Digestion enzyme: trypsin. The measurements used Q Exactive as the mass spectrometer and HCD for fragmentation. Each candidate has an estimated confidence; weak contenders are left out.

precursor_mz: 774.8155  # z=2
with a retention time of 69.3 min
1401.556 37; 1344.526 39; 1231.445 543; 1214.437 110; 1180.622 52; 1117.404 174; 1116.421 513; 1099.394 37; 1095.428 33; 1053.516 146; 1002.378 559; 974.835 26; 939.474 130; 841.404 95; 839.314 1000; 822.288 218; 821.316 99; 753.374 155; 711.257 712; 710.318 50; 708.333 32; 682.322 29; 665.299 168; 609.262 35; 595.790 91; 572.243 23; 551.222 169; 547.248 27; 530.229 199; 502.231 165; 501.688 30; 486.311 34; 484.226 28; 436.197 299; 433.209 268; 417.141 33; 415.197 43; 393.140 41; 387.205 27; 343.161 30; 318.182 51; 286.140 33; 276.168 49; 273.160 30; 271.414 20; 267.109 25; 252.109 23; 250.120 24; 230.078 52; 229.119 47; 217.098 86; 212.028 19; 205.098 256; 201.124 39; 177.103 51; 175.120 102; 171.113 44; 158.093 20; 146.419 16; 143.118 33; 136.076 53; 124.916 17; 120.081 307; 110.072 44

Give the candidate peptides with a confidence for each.
FGLDNYQC(cam)DC(cam)TR
Match probability: 99%

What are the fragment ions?
- 175.120: y1 +R
- 276.168: y2 +T
- 436.197: y3 +C(cam)
- 551.222: y4 +D
- 711.257: y5 +C(cam)
- 839.314: y6 +Q
- 1002.378: y7 +Y
- 501.688: y7++
- 1116.421: y8 +N
- 1231.445: y9 +D
- 1344.526: y10 +L
- 1401.556: y11 +G
- 205.098: b2 +FG
- 318.182: b3 +L
- 433.209: b4 +D
- 547.248: b5 +N
- 710.318: b6 +Y
- 158.093: y1-NH3
- 822.288: y6-NH3
- 1099.394: y8-NH3
- 415.197: b4-H2O
- 530.229: b5-NH3
- 1095.428: b9-H2O
- 177.103: a2
- 682.322: a6
- 143.118: int(GL-CO)
- 171.113: int(GL)
- 230.078: int(DN)
- 286.140: int(GLD)
- 343.161: int(LDN)
- 393.140: int(DNY)
- 120.081: imm F
- 136.076: imm Y
Probably co-isolated: DLEHNVSPGYNFR [z=2] - b2 229.119, b5 609.262, b6 708.333, y6 753.374, y8 939.474, y9 1053.516